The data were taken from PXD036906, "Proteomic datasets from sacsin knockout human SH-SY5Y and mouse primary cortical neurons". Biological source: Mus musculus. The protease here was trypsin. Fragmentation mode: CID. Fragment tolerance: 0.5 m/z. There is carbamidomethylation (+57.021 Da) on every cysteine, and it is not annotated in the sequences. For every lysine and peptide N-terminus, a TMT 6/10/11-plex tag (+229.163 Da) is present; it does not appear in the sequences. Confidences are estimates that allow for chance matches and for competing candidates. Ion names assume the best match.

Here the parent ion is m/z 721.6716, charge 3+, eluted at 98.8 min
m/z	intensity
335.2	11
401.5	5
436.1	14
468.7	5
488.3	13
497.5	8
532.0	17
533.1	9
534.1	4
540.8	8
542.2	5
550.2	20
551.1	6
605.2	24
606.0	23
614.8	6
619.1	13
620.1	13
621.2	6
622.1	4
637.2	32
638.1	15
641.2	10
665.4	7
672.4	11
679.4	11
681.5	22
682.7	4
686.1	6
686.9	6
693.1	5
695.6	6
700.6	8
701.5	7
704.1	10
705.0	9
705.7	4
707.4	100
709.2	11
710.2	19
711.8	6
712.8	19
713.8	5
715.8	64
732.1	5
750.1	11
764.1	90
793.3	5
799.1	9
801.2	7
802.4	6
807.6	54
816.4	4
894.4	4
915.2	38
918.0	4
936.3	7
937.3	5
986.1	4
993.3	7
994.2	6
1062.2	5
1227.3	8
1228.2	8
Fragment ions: y_2 = 335.2; y_3 = 436.1; y_4 = 550.2; y_5 = 637.2; y_7 = 936.3; y_7^2+ = 468.7; y_8^2+ = 542.2; b_5 = 793.3; b_6 = 894.4; b_7 = 993.3; b_8^2+ = 540.8; b_10^2+ = 707.4; b_11^2+ = 764.1; b_12^2+ = 807.6; b_14^2+ = 915.2; y_5-H2O = 619.1; y_5-NH3 = 620.1; b_9-H2O^2+ = 605.2; y_12^2+ or y_6 = 750.1; p-H2O^3+ = 715.8; y_4 isotope = 551.1; y_5-NH3 isotope = 621.2; y_5 isotope = 638.1; y_7 isotope = 937.3
ID: GDDFETVSFWLSNTCR, probability 99%
Mods: only the fixed ones
Calculated mass: 2161.9942 Da
Precursor mass error: -0.5 ppm
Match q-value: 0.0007
Source protein: Unconventional myosin-Va (Myo5a, Q99104)
Species: Mus musculus
Observed mass: 2161.993 Da
Residues the ladder does not order: G1-E5, C15-R16